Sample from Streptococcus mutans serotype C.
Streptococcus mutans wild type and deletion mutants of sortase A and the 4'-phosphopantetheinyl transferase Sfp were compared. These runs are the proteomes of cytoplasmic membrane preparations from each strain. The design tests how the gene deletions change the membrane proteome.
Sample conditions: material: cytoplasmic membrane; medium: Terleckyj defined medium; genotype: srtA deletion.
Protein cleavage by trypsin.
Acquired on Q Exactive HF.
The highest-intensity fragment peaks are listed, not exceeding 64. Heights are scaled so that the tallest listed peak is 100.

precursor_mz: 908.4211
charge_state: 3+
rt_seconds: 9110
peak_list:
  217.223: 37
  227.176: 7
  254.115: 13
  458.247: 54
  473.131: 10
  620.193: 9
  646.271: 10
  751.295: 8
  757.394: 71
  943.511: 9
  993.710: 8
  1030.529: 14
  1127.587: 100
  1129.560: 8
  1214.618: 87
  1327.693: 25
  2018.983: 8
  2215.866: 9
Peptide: EDMDFILDC[Carbamidomethyl]AWLSPSSVGLEPWR
Probability: 0.90
Mods: carbamidomethylation on C9 | Chemical formula: C122H179N29O38S2 | Monoisotopic mass: 2722.2407 Da | Taxon: Streptococcus mutans | Observed mass: 2722.241 Da
Interpreted peaks: 458.247 [y3], 757.394 [y6], 943.511 [y8], 1030.529 [y9], 1127.587 [y10], 1214.618 [y11], 1327.693 [y12], 751.295 [b6], 473.131 [b4-H2O], 620.193 [b5-H2O], 227.176 [internal-IL]